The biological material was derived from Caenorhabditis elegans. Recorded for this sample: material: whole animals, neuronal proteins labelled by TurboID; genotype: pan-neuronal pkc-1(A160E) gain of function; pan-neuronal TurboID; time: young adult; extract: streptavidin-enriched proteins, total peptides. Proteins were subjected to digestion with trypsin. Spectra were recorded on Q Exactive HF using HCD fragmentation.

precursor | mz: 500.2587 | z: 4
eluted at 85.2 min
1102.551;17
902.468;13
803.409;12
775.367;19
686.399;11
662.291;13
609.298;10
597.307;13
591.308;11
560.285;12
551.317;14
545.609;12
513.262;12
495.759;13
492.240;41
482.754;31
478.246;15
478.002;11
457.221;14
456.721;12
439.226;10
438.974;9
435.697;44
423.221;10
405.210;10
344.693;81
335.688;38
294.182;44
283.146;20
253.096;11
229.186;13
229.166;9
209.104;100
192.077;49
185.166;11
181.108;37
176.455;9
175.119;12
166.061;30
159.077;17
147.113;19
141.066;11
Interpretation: AHDDRFQIIVDHKEFK, probability 0.99
Elemental formula: C90H136N26O26
Monoisotopic mass: 1997.0119 Da
Error: -3.1 ppm
Matched intensity: 54%
Bond coverage: 10 of 15
Protein: 32 kDa beta-galactoside-binding lectin (lec-1, P36573)
Protein positions: 101-116
Protein's organism: Caenorhabditis elegans
Measured neutral mass: 1997.006 Da
What each peak is:
ion	m/z
y1	147.113
y2	294.182
y3	423.221
y4	551.317
y5++	344.693
y6	803.409
y7	902.468
y14+++	597.307
b2	209.104
b7++	435.697
b8++	492.240
y3-H2O	405.210
y5-H2O++	335.688
a2	181.108
p-H2O++++	495.759